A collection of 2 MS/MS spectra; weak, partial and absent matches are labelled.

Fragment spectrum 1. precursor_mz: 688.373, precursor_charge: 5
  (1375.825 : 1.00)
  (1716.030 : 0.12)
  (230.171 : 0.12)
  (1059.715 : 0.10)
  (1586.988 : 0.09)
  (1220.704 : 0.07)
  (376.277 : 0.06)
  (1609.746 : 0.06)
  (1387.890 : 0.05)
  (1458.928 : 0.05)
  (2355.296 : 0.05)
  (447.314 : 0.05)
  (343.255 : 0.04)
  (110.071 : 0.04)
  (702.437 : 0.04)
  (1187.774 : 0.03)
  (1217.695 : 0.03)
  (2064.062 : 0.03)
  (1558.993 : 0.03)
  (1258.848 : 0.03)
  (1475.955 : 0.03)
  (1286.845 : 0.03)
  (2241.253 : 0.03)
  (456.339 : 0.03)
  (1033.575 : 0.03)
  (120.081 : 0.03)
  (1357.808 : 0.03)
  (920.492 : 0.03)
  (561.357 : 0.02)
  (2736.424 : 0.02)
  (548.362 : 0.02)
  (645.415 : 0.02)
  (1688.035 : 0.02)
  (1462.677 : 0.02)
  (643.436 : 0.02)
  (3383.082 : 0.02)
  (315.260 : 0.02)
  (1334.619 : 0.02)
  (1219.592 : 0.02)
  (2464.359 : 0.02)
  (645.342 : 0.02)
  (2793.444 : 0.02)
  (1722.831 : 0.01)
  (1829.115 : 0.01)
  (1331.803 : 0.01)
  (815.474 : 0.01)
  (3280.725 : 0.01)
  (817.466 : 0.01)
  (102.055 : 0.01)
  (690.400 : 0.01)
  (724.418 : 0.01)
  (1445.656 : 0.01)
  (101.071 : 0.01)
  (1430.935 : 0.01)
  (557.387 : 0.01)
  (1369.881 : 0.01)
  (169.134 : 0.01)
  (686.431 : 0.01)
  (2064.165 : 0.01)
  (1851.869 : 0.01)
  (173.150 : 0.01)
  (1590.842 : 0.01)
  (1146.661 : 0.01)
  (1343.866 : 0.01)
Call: (tmt)-K(tmt)K(tmt)DQVTAQEIFQDNHEDGPTAK(tmt) plus a sodium ion in place of a proton (+21.982 Da), site not determined
Assignment confidence: good, 90%
Explained peaks:
ion	m/z
imm. Q	101.071
imm. E	102.055
imm. H	110.071
imm. F	120.081
intact tag	230.171
y(1)	376.277
y(2)	447.314
y(3)	548.362
y(4)	645.415
y(5)	702.437
y(6)	817.466
b(3)	1059.715
b(4)	1187.774
y(9)	1219.592
a(5)	1258.848
b(5)	1286.845
y(10)	1334.619
b(6)-H2O	1369.881
b(6)	1387.890
a(7)	1430.935
y(11)-NH3	1445.656
b(7)	1458.928
y(11)	1462.677
a(8)	1558.993
b(8)	1586.988
y(12)	1609.746
a(9)	1688.035
b(9)	1716.030
y(13)	1722.831
b(10)	1829.115
y(14)	1851.869
b(17)	2736.424
b(18)	2793.444

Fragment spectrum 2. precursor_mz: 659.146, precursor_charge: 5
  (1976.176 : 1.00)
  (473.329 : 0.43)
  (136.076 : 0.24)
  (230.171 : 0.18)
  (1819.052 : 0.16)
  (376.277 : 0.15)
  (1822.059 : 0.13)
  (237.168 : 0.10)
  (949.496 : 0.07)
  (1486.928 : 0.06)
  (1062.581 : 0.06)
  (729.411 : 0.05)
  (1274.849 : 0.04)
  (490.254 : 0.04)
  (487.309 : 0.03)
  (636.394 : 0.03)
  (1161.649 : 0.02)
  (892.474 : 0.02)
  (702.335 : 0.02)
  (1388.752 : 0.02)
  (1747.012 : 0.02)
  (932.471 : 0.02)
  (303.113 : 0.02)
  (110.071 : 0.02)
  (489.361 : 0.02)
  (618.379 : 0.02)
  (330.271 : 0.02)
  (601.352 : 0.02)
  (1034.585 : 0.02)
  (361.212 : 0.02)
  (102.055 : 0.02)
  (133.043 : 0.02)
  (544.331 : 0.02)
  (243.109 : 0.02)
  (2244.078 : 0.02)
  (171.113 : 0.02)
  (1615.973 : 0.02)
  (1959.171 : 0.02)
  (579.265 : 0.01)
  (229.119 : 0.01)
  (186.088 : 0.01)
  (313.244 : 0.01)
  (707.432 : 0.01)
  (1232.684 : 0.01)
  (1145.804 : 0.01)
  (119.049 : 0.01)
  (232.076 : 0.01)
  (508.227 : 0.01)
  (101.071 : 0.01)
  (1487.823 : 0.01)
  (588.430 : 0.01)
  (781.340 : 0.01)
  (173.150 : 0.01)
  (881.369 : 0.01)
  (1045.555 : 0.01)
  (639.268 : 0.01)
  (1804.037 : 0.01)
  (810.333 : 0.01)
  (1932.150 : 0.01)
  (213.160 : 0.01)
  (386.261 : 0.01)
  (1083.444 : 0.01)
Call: (tmt)-KEGGQYGLVAAC(cam)AAGGQGHAMIVEAYPK(tmt)
Assignment confidence: tentative, 50%
Could also be: K(tmt)EGGQYGLVAAC(cam)AAGGQGHAMIVEAYPK(tmt) (tentative, 50%)
The peaks do not settle the modification site.
Explained peaks for the first candidate:
ion	m/z
imm. Q	101.071
imm. E	102.055
imm. H	110.071
imm. C(cam)	133.043
imm. Y	136.076
int AGG	186.088
intact tag	230.171
y(2)(2+)	237.168
int GGQ	243.109
int AAC(cam)	303.113
a(1)	330.271
y(1)	376.277
y(2)	473.329
b(2)	487.309
b(3)	544.331
b(4)	601.352
y(3)-H2O	618.379
y(3)	636.394
y(4)	707.432
b(5)	729.411
b(6)	892.474
b(7)-NH3	932.471
b(7)	949.496
a(8)	1034.585
b(8)-NH3	1045.555
b(8)	1062.581
b(9)	1161.649
b(10)	1232.684
b(21)	2244.078

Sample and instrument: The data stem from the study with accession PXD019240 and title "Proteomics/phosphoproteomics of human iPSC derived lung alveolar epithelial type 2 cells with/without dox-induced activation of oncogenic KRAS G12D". The sample originates from Homo sapiens. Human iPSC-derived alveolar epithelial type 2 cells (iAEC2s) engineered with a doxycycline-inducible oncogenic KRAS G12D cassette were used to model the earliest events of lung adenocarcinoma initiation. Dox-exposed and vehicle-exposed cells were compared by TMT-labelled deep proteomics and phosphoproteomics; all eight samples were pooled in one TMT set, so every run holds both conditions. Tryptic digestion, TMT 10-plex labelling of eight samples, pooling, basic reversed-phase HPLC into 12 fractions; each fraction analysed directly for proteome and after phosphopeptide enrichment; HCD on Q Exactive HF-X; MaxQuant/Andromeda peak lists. Proteolysis was carried out with trypsin. The instrument in this experiment was Q Exactive HF-X. The software merged each recognised isotope cluster into one peak at charge 1.